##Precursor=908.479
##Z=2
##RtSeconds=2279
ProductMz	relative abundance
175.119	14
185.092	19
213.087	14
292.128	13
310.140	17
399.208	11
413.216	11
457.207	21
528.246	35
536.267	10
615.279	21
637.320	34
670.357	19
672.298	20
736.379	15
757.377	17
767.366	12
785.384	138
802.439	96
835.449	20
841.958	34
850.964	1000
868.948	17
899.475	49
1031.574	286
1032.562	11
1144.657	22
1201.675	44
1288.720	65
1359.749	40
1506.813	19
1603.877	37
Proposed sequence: DPPFASGLPVVVTHSHR
Chance of being right: 99%
Close rivals: n/a
Molecular formula: C82H126N24O23
Intensity explained: 97%
Bond coverage: 14 of 16
Precursor neutral mass: 1814.943 Da
Residues whose order the peaks leave open: P9-V10, S15-H16
What each peak is:
| m/z | ion |
|---|---|
| 175.119 | y_1 |
| 399.208 | y_3 |
| 536.267 | y_4 |
| 637.320 | y_5 |
| 736.379 | y_6 |
| 835.449 | y_7 |
| 1031.574 | y_9 |
| 1144.657 | y_10 |
| 1201.675 | y_11 |
| 1288.720 | y_12 |
| 1359.749 | y_13 |
| 1506.813 | y_14 |
| 1603.877 | y_15 |
| 802.439 | y_15^2 |
| 850.964 | y_16^2 |
| 213.087 | b_2 |
| 310.140 | b_3 |
| 457.207 | b_4 |
| 528.246 | b_5 |
| 615.279 | b_6 |
| 672.298 | b_7 |
| 785.384 | b_8 |
| 841.958 | y_16-18^2 |
| 292.128 | b_3-18 |
| 767.366 | b_8-18 |
| 185.092 | a_2 |
| 899.475 | p-18^2 |
| 413.216 | internal PPFA |

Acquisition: Recorded for this sample: run type: standard. Ion dissociation was performed by HCD. Source: synthetic peptides.